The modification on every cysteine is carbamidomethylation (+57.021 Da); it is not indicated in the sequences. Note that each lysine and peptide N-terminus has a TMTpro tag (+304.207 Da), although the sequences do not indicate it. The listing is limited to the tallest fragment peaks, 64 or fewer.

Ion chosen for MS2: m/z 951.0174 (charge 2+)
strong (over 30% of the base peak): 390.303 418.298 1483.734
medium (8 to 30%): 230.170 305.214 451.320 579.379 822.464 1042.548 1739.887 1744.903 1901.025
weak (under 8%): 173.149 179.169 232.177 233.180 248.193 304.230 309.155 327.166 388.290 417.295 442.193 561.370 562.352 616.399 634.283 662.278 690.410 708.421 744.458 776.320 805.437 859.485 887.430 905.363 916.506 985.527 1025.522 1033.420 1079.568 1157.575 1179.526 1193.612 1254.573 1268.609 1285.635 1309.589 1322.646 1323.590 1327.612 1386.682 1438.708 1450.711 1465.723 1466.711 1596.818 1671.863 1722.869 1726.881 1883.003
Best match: IPTQDGYNEQK
Confidence: near certain
PTMs: only the fixed ones; Calculated mass: 1900.0187 Da; Share of listed intensity explained: 79%; From protein: Myomesin-3 (MYOM3, A0A9F2N3M7); Protein positions: 328-338; Neutral mass: 1900.020 Da
Annotated peaks:
mz,ion
451.32,y1
579.38,y2
708.42,y3
822.46,y4
985.53,y5
1042.55,y6
1157.58,y7
1285.64,y8
1386.68,y9
1483.73,y10
418.30,b1
616.40,b3
744.46,b4
859.49,b5
916.51,b6
1079.57,b7
1193.61,b8
1322.65,b9
1450.71,b10
561.37,y2-H2O
562.35,y2-NH3
690.41,y3-H2O
805.44,y4-NH3
1025.52,y6-NH3
1268.61,y8-NH3
1465.72,y10-H2O
1466.71,y10-NH3
390.30,a1
1901.03,precursor
309.16,int(PTQ-H2O)
327.17,int(PTQ)
442.19,int(PTQD)
662.28,int(PTQDGY)
305.21,tag ion

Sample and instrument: Sampled organism(s): Python bivittatus. Conditions of this sample: material: heart ventricle tissue; mixed: pooled feeding timepoints (TMT multiplex). The digesting enzyme was trypsin. The spectra were recorded on Q Exactive HF-X. Note that fragments of known charge are reported as if singly charged.